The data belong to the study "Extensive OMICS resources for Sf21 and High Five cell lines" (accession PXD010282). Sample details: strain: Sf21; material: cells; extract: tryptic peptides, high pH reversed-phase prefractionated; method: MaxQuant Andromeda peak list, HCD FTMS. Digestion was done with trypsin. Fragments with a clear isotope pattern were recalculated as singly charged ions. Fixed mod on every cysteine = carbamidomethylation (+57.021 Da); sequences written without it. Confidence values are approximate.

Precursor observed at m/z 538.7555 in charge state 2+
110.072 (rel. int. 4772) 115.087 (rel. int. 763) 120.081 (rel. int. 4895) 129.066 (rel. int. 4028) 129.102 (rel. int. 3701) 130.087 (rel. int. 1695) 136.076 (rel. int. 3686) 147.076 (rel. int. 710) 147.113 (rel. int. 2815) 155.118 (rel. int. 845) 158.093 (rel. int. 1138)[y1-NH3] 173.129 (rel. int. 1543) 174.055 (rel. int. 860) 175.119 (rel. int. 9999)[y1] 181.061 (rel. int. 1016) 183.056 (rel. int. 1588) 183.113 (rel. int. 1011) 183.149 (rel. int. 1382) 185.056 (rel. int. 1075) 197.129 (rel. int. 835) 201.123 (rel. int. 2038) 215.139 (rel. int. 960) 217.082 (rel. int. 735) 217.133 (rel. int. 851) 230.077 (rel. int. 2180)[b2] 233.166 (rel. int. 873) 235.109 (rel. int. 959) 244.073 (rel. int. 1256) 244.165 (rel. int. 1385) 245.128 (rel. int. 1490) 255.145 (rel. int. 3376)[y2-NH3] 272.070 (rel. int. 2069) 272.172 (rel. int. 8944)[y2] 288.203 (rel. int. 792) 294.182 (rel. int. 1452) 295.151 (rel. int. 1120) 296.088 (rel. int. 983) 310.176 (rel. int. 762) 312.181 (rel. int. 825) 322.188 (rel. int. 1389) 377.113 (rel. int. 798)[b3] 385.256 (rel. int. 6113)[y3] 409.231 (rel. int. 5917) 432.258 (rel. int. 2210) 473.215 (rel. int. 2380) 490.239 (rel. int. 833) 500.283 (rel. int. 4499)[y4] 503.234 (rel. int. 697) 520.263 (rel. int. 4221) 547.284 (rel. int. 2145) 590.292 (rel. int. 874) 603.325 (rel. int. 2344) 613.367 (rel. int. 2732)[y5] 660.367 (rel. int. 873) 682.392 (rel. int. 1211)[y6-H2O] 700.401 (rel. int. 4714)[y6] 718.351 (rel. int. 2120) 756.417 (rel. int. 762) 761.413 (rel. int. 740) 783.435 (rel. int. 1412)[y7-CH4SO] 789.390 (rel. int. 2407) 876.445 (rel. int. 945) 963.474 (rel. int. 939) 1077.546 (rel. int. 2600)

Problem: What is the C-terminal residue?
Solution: Arginine, symbol R.

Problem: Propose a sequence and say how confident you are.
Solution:
1) DNM[Oxidation]SLDIPR	99%